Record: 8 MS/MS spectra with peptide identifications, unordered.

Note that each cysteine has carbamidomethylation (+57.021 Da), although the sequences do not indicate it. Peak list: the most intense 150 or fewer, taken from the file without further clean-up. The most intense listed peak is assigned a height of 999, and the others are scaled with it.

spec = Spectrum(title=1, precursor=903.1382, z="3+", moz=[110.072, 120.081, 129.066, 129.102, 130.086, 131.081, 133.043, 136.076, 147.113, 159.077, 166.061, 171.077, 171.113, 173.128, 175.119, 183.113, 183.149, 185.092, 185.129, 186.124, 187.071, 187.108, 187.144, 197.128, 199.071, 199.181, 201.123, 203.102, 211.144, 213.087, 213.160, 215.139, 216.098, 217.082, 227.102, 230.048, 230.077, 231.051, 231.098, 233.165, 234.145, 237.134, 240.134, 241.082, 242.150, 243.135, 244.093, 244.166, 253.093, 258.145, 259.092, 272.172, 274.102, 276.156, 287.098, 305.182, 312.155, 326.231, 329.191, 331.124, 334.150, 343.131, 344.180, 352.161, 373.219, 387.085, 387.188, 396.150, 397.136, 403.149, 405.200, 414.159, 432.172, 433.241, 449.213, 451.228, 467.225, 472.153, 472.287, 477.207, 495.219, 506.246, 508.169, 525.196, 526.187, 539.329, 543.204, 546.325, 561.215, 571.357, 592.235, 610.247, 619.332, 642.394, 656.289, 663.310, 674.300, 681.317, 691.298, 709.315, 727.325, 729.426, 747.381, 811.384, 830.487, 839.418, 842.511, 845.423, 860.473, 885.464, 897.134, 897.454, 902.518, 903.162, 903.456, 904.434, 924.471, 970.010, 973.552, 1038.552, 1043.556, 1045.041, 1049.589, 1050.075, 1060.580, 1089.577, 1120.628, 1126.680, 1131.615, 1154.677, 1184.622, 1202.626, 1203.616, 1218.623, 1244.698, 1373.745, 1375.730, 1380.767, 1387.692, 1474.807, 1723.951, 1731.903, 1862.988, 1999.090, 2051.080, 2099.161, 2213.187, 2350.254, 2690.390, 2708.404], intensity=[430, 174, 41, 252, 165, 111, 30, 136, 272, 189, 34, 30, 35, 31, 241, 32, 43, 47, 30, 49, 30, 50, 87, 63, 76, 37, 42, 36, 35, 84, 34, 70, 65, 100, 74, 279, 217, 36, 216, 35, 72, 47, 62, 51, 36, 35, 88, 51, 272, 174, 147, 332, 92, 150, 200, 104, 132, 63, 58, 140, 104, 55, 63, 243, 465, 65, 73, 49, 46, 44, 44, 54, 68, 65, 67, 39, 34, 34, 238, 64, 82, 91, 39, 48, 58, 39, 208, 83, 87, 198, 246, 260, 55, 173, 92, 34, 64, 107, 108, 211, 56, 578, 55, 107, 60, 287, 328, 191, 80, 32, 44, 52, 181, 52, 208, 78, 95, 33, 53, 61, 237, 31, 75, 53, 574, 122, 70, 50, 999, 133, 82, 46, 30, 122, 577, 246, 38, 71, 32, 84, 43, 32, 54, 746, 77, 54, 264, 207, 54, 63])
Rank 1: EEVHDVPMSVIIRPFIPELTEEK - fairly confident, 90%
Interpreted peaks: 147.113 -> y_1 | 276.156 -> y_2 | 405.200 -> y_3 | 203.102 -> y_3 2+ | 506.246 -> y_4 | 619.332 -> y_5 | 845.423 -> y_7 | 1202.626 -> y_10 | 1999.090 -> y_17 | 1049.589 -> y_18 2+ | 2213.187 -> y_19 | 2350.254 -> y_20 | 259.092 -> b_2 | 495.219 -> b_4 | 610.247 -> b_5 | 709.315 -> b_6 | 1862.988 -> b_16 | 1045.041 -> b_18 2+ | 129.102 -> y_1-H2O | 130.086 -> y_1-NH3 | 258.145 -> y_2-H2O | 387.188 -> y_3-H2O | 1184.622 -> y_10-H2O | 241.082 -> b_2-H2O | 477.207 -> b_4-H2O | 592.235 -> b_5-H2O | 691.298 -> b_6-H2O | 1731.903 -> b_15-H2O | 231.098 -> a_2 | 467.225 -> a_4 | 681.317 -> a_6 | 897.134 -> prec-H2O 3+ | 897.454 -> prec-NH3 3+ | 312.155 -> internal DVP | 344.180 -> internal ELT | 352.161 -> internal VHD | 449.213 -> internal HDVP | 451.228 -> internal VHDV | 110.072 -> H immonium | 120.081 -> F immonium

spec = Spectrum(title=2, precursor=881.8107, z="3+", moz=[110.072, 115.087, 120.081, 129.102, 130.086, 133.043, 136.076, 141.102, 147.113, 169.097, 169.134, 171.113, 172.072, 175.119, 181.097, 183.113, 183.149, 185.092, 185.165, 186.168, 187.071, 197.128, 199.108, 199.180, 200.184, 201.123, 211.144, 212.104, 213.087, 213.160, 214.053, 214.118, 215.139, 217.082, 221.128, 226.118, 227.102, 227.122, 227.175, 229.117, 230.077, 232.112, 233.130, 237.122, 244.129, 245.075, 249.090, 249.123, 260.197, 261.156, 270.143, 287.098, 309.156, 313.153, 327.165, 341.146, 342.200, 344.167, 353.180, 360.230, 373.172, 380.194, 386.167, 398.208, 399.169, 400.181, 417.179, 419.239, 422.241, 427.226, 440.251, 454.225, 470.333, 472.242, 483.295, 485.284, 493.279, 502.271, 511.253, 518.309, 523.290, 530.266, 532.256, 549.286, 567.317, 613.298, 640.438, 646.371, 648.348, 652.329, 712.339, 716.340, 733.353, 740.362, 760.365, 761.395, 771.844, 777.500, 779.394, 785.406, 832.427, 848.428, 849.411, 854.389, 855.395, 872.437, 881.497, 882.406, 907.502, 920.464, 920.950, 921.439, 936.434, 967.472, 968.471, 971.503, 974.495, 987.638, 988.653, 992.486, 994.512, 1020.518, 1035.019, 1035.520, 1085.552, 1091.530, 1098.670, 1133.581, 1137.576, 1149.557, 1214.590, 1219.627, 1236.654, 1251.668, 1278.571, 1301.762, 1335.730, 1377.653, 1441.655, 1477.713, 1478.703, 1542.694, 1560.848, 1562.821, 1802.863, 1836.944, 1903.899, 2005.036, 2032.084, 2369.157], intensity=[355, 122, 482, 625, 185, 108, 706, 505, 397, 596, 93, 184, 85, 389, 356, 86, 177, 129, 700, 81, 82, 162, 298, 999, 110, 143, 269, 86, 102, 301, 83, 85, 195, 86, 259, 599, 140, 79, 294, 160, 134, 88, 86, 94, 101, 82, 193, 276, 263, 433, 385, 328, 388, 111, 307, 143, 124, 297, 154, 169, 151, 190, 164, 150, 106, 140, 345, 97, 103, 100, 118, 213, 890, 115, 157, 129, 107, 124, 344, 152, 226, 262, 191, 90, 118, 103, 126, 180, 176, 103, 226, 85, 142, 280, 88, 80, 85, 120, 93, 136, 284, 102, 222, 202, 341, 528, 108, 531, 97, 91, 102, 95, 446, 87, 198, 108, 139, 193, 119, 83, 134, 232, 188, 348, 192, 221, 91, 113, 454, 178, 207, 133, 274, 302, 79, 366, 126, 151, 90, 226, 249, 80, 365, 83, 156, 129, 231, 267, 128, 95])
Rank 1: IIDNGVGSDLVCVGEQPLHAVPLLK - fairly confident, 90%
Interpreted peaks: 147.113 -> y_1 | 260.197 -> y_2 | 470.333 -> y_4 | 640.438 -> y_6 | 777.500 -> y_7 | 987.638 -> y_9 | 1301.762 -> y_12 | 1560.848 -> y_14 | 2032.084 -> y_19 | 227.175 -> b_2 | 342.200 -> b_3 | 129.102 -> y_1-H2O | 130.086 -> y_1-NH3 | 1098.670 -> y_10-NH3 | 652.329 -> b_7-NH3 | 854.389 -> b_9-NH3 | 967.472 -> b_10-NH3 | 199.180 -> a_2 | 110.072 -> H immonium | 133.043 -> C(cam) immonium | 200.184 -> a_2 isotope

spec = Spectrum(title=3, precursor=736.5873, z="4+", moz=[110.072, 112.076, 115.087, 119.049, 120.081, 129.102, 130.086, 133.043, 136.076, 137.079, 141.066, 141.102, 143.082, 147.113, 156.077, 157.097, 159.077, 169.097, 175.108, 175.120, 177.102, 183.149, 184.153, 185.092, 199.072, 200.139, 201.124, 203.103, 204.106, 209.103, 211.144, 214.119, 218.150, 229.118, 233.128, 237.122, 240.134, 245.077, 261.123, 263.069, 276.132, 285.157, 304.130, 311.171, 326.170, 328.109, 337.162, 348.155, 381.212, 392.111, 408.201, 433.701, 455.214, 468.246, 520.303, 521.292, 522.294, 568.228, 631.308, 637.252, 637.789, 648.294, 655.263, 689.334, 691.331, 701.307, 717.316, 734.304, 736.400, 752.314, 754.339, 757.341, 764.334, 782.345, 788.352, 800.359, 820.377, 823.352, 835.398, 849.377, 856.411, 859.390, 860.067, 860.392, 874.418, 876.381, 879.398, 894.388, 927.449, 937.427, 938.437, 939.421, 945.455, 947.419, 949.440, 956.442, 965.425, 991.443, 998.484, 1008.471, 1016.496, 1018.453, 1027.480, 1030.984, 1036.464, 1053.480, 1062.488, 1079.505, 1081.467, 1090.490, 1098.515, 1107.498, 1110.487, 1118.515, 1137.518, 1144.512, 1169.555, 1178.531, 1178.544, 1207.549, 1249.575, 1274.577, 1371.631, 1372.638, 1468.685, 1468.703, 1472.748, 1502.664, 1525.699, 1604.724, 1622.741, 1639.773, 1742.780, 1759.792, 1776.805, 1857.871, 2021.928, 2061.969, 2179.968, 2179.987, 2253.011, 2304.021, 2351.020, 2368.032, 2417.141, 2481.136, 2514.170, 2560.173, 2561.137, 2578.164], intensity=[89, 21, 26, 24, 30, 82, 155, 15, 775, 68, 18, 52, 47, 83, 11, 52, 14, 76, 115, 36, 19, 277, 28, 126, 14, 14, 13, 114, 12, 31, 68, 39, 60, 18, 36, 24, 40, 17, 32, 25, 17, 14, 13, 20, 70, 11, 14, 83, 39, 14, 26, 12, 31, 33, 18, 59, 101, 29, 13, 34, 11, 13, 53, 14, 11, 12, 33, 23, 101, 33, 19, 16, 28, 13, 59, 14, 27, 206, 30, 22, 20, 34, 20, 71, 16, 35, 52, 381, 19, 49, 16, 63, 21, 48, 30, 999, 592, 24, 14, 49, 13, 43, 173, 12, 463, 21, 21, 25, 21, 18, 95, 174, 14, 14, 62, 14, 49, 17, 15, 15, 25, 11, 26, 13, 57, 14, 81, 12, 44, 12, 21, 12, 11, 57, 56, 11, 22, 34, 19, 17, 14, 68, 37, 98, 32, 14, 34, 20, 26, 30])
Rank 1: TTYPIDETM[Oxidation]VHNGPPHTSNFGYSYAK - confident, 99%
Interpreted peaks: 147.113 -> y_1 | 218.150 -> y_2 | 381.212 -> y_3 | 468.246 -> y_4 | 631.308 -> y_5 | 835.398 -> y_7 | 949.440 -> y_8 | 1036.464 -> y_9 | 1137.518 -> y_10 | 1274.577 -> y_11 | 637.789 -> y_11 2+ | 1371.631 -> y_12 | 1468.685 -> y_13 | 1525.699 -> y_14 | 1776.805 -> y_16 | 1062.488 -> y_19 2+ | 2253.011 -> y_20 | 2368.032 -> y_21 | 2481.136 -> y_22 | 2578.164 -> y_23 | 860.067 -> y_23 3+ | 203.103 -> b_2 | 691.331 -> b_6 | 820.377 -> b_7 | 129.102 -> y_1-H2O | 130.086 -> y_1-NH3 | 200.139 -> y_2-H2O | 201.124 -> y_2-NH3 | 1018.453 -> y_9-H2O | 1759.792 -> y_16-NH3 | 1857.871 -> y_17-H2O | 1053.480 -> y_19-H2O 2+ | 2304.021 -> y_21-CH4SO | 2351.020 -> y_21-NH3 | 2514.170 -> y_23-CH4SO | 2560.173 -> y_23-H2O | 2561.137 -> y_23-NH3 | 185.092 -> b_2-H2O | 348.155 -> b_3-H2O | 701.307 -> b_12-NH3 2+ | 175.108 -> a_2 | 326.170 -> internal PID | 408.201 -> internal VHNG | 455.214 -> internal PIDE | 110.072 -> H immonium | 120.081 -> F immonium | 136.076 -> Y immonium | 137.079 -> Y immonium isotope | 204.106 -> b_2 isotope | 1372.638 -> y_12 isotope

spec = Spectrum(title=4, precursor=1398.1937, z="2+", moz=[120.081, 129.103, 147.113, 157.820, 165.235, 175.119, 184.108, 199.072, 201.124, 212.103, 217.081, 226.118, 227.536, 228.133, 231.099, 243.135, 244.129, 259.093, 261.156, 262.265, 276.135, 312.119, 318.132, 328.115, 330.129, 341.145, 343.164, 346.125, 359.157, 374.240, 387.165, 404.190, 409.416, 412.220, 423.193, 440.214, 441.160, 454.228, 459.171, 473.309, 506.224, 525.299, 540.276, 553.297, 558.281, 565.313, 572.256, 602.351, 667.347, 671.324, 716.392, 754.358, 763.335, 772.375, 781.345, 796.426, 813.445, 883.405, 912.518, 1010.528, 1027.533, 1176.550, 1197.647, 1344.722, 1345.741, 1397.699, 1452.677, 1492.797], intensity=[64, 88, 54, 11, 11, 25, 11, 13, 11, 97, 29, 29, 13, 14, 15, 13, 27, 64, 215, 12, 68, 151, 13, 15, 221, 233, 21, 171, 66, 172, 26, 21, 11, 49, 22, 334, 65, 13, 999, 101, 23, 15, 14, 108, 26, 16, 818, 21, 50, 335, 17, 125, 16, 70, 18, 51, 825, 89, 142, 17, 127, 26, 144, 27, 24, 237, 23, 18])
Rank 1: [Acetyl]-ASEELVTEQFQFFGIDVPNEVINK - confident, 99%
Interpreted peaks: 147.113 -> y_1 | 261.156 -> y_2 | 374.240 -> y_3 | 473.309 -> y_4 | 602.351 -> y_5 | 716.392 -> y_6 | 813.445 -> y_7 | 912.518 -> y_8 | 1027.533 -> y_9 | 1197.647 -> y_11 | 1344.722 -> y_12 | 330.129 -> b_3 | 459.171 -> b_4 | 572.256 -> b_5 | 671.324 -> b_6 | 772.375 -> b_7 | 1176.550 -> b_10 | 129.103 -> y_1-H2O | 244.129 -> y_2-NH3 | 796.426 -> y_7-NH3 | 1010.528 -> y_9-NH3 | 312.119 -> b_3-H2O | 441.160 -> b_4-H2O | 754.358 -> b_7-H2O | 883.405 -> b_8-H2O | 184.108 -> internal PN-CO | 199.072 -> internal SE-H2O | 201.124 -> internal VT | 212.103 -> internal PN | 217.081 -> internal SE | 228.133 -> internal IN | 231.099 -> internal TE | 243.135 -> internal EL | 259.093 -> internal EE | 276.135 -> internal QF | 328.115 -> internal SEE-H2O | 341.145 -> internal PNE | 343.164 -> internal NEV | 346.125 -> internal SEE | 359.157 -> internal TEQ | 404.190 -> internal QFQ | 440.214 -> internal VPNE | 506.224 -> internal TEQF | 553.297 -> internal PNEVI | 120.081 -> F immonium

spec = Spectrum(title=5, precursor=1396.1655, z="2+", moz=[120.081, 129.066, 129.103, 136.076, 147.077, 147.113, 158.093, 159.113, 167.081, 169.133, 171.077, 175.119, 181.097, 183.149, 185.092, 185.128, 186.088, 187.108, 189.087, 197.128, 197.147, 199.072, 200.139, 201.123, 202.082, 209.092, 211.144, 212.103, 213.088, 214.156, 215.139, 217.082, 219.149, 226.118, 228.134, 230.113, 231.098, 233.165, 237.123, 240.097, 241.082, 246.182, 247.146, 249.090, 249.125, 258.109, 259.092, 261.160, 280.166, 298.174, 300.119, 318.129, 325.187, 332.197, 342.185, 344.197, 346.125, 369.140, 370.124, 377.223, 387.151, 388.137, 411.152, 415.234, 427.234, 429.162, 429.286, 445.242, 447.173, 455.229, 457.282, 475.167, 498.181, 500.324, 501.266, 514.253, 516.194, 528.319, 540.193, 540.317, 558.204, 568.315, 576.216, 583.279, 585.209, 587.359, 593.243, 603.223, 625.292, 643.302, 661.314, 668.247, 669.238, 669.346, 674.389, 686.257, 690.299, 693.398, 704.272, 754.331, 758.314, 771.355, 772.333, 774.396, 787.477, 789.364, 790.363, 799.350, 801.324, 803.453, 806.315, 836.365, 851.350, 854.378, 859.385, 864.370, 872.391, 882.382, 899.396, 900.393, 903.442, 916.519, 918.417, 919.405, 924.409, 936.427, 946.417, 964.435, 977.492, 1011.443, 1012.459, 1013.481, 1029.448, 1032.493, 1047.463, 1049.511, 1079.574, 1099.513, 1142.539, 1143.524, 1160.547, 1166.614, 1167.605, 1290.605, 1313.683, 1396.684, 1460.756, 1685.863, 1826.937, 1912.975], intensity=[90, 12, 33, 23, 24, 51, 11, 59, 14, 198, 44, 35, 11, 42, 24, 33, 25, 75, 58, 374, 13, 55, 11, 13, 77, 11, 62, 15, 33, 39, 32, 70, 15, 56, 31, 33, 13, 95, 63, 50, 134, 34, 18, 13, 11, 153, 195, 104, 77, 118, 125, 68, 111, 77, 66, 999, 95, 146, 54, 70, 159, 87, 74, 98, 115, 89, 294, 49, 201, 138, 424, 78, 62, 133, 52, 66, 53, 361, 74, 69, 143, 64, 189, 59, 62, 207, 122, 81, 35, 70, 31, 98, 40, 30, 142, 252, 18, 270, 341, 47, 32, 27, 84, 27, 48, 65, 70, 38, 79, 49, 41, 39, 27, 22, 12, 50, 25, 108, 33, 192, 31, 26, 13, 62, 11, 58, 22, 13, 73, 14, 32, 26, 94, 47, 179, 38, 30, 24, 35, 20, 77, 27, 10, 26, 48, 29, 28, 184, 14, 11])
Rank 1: SVSNINAESGM[Oxidation]PGAFFSYELSPLMVK - fairly confident, 90%
Interpreted peaks: 147.113 -> y_1 | 246.182 -> y_2 | 377.223 -> y_3 | 587.359 -> y_5 | 674.389 -> y_6 | 787.477 -> y_7 | 916.519 -> y_8 | 1079.574 -> y_9 | 1166.614 -> y_10 | 1313.683 -> y_11 | 1460.756 -> y_12 | 1685.863 -> y_15 | 187.108 -> b_2 | 501.266 -> b_5 | 129.103 -> y_1-H2O | 159.113 -> a_2 | 120.081 -> F immonium | 136.076 -> Y immonium

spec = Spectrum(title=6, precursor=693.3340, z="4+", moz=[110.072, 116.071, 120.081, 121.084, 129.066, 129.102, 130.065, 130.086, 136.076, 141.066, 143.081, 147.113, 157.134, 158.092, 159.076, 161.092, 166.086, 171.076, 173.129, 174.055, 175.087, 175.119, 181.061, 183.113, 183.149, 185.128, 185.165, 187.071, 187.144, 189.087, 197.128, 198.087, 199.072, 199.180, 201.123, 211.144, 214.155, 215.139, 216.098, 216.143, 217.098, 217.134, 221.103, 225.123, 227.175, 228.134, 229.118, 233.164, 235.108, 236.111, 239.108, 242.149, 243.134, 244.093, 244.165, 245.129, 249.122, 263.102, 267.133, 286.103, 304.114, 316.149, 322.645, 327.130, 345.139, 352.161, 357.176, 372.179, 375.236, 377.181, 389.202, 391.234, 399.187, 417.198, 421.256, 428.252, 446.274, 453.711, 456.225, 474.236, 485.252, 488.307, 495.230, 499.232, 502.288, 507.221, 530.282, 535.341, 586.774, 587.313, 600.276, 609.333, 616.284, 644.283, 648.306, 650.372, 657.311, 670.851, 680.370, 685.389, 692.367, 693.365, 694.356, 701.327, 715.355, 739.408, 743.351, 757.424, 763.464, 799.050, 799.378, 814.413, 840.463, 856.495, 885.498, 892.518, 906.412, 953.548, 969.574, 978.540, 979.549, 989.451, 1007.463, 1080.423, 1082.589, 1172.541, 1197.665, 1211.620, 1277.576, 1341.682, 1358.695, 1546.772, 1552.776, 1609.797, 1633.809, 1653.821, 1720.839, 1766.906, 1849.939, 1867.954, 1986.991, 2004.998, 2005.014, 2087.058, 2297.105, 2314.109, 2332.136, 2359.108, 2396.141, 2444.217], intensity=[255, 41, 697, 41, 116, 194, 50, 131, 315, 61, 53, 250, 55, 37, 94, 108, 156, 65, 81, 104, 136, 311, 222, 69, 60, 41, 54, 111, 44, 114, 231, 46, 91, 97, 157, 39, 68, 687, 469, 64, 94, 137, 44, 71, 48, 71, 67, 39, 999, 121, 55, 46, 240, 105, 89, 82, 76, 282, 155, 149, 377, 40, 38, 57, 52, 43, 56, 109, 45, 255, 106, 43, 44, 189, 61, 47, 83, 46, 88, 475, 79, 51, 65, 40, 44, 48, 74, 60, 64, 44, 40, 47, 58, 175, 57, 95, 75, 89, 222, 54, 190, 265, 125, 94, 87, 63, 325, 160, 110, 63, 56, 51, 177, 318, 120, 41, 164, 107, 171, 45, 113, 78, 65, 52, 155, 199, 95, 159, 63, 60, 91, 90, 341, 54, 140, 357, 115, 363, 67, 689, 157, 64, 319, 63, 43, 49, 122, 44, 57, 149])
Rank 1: DFINEM[Oxidation]HTITPLRDEFDAYASIR - fairly confident, 90%
Interpreted peaks: 175.119 -> y_1 | 375.236 -> y_3 | 446.274 -> y_4 | 609.333 -> y_5 | 680.370 -> y_6 | 1552.776 -> y_13 | 1653.821 -> y_14 | 1766.906 -> y_15 | 1867.954 -> y_16 | 2005.014 -> y_17 | 799.050 -> y_20 3+ | 263.102 -> b_2 | 158.092 -> y_1-NH3 | 389.202 -> y_7-H2O 2+ | 1849.939 -> y_16-H2O | 1986.991 -> y_17-H2O | 2444.217 -> y_21-CH4SO | 906.412 -> b_15-NH3 2+ | 235.108 -> a_2 | 357.176 -> internal INE | 499.232 -> internal M[Oxidation]HTI | 110.072 -> H immonium | 120.081 -> F immonium | 136.076 -> Y immonium | 121.084 -> F immonium isotope | 236.111 -> a_2 isotope | 799.378 -> y_20 3+ isotope

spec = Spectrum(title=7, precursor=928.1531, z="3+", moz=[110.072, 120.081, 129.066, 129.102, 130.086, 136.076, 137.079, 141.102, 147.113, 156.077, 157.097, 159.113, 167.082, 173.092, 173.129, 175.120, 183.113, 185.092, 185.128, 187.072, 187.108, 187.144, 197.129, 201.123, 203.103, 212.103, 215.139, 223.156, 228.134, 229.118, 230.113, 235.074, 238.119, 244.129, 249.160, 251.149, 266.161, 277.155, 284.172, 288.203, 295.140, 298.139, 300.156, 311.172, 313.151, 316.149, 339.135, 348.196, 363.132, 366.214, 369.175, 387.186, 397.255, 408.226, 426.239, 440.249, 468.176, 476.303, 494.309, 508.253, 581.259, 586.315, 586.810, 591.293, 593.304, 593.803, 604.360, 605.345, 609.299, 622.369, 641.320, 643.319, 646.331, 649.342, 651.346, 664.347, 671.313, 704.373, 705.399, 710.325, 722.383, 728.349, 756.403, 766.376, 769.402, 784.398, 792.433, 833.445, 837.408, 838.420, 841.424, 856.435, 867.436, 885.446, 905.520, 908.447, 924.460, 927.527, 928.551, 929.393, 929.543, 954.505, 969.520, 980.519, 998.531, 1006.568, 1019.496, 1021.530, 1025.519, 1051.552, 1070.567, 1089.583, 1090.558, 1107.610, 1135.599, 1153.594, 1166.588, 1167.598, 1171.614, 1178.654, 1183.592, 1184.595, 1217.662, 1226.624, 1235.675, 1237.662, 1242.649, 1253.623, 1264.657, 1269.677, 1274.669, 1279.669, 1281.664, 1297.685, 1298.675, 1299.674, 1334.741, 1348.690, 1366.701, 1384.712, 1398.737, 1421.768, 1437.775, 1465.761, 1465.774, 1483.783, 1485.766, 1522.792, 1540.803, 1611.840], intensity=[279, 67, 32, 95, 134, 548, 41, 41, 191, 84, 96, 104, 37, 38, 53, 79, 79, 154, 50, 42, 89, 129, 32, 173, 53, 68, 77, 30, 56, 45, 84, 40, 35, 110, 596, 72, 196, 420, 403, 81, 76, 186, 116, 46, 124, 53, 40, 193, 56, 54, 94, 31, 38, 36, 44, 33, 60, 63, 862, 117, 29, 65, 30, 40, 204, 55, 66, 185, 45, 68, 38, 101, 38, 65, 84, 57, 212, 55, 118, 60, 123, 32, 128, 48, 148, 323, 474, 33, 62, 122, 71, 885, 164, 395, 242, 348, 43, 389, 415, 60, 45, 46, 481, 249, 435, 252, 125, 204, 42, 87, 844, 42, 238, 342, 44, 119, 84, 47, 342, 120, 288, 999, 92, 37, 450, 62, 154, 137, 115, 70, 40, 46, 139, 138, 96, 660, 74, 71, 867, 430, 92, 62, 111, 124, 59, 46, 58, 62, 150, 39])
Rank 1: YLAADHLTIADLSVGATTISM[Oxidation]QPLHK - confident, 99%
Interpreted peaks: 147.113 -> y_1 | 284.172 -> y_2 | 397.255 -> y_3 | 494.309 -> y_4 | 622.369 -> y_5 | 769.402 -> y_6 | 856.435 -> y_7 | 969.520 -> y_8 | 1070.567 -> y_9 | 1171.614 -> y_10 | 586.315 -> y_10 2+ | 1242.649 -> y_11 | 1299.674 -> y_12 | 1398.737 -> y_13 | 1485.766 -> y_14 | 277.155 -> b_2 | 671.313 -> b_6 | 784.398 -> b_7 | 885.446 -> b_8 | 998.531 -> b_9 | 1184.595 -> b_11 | 1297.685 -> b_12 | 649.342 -> b_12 2+ | 1384.712 -> b_13 | 1483.783 -> b_14 | 1540.803 -> b_15 | 1611.840 -> b_16 | 129.102 -> y_1-H2O | 130.086 -> y_1-NH3 | 266.161 -> y_2-H2O | 605.345 -> y_5-NH3 | 792.433 -> y_7-CH4SO | 838.420 -> y_7-H2O | 905.520 -> y_8-CH4SO | 1006.568 -> y_9-CH4SO | 1107.610 -> y_10-CH4SO | 1153.594 -> y_10-H2O | 1178.654 -> y_11-CH4SO | 1235.675 -> y_12-CH4SO | 1281.664 -> y_12-H2O | 1334.741 -> y_13-CH4SO | 1421.768 -> y_14-CH4SO | 867.436 -> b_8-H2O | 980.519 -> b_9-H2O | 1051.552 -> b_10-H2O | 1166.588 -> b_11-H2O | 1279.669 -> b_12-H2O | 1366.701 -> b_13-H2O | 1465.774 -> b_14-H2O | 1522.792 -> b_15-H2O | 249.160 -> a_2 | 643.319 -> a_6 | 756.403 -> a_7 | 1269.677 -> a_12 | 129.066 -> internal GA | 157.097 -> internal VG | 159.113 -> internal SV-CO | 173.092 -> internal AT | 173.129 -> internal LS-CO | 183.113 -> internal LS-H2O | 185.092 -> internal TT-H2O | 185.128 -> internal LA | 187.072 -> internal AD | 187.108 -> internal SV | 187.144 -> internal LT-CO | 197.129 -> internal LT-H2O | 201.123 -> internal LS | 203.103 -> internal TT | 212.103 -> internal GAT-H2O | 215.139 -> internal LT | 223.156 -> internal HL-CO | 228.134 -> internal VGA | 229.118 -> internal DL | 230.113 -> internal GAT | 235.074 -> internal SM[Oxidation] | 244.129 -> internal SVG | 251.149 -> internal HL | 298.139 -> internal DLS-H2O | 300.156 -> internal IAD | 316.149 -> internal DLS | 363.132 -> internal SM[Oxidation]Q | 387.186 -> internal ADLS | 110.072 -> H immonium | 136.076 -> Y immonium | 137.079 -> Y immonium isotope | 1167.598 -> b_11-H2O isotope

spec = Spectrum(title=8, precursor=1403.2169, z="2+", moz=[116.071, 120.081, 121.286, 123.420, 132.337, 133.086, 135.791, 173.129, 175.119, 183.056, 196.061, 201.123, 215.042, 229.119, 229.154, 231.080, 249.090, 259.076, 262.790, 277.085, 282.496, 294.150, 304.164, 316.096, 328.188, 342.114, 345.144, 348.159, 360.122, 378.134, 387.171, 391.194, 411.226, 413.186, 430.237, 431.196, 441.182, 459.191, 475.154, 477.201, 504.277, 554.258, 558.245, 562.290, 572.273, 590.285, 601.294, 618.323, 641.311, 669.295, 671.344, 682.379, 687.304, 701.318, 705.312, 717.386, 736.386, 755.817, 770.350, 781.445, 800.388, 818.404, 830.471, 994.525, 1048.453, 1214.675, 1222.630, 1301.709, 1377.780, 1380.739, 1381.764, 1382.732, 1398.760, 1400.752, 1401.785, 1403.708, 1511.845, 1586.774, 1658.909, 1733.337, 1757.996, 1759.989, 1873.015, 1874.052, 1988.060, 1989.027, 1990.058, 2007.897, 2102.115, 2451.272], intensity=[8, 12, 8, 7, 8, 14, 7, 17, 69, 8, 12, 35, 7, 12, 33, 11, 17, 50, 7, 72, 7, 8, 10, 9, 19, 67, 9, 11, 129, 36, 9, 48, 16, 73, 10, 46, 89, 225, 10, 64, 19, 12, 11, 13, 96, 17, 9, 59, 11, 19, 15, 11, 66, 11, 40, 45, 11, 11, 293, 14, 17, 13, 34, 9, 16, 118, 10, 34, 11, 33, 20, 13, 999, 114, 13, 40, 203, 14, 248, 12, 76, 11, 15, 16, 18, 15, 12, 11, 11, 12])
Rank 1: EM[Oxidation]TVLDIDDVFLPSPSSLLVNLSER - confident, 99%
Interpreted peaks: 175.119 -> y_1 | 304.164 -> y_2 | 391.194 -> y_3 | 504.277 -> y_4 | 618.323 -> y_5 | 717.386 -> y_6 | 830.471 -> y_7 | 1214.675 -> y_11 | 1301.709 -> y_12 | 1398.760 -> y_13 | 1511.845 -> y_14 | 1658.909 -> y_15 | 1757.996 -> y_16 | 1873.015 -> y_17 | 994.525 -> y_18 2+ | 277.085 -> b_2 | 378.134 -> b_3 | 477.201 -> b_4 | 590.285 -> b_5 | 705.312 -> b_6 | 818.404 -> b_7 | 1048.453 -> b_9 | 601.294 -> y_5-NH3 | 1380.739 -> y_13-H2O | 259.076 -> b_2-H2O | 360.122 -> b_3-H2O | 459.191 -> b_4-H2O | 572.273 -> b_5-H2O | 641.311 -> b_6-CH4SO | 687.304 -> b_6-H2O | 800.388 -> b_7-H2O | 249.090 -> a_2 | 562.290 -> a_5 | 173.129 -> internal TV-CO | 201.123 -> internal TV | 229.119 -> internal LD | 328.188 -> internal VLD | 348.159 -> internal M[Oxidation]TV | 120.081 -> F immonium

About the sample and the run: The study covers Spodoptera frugiperda and Trichoplusia ni. Protease: trypsin. Where isotope peaks gave a fragment's charge, it was converted to its singly charged m/z.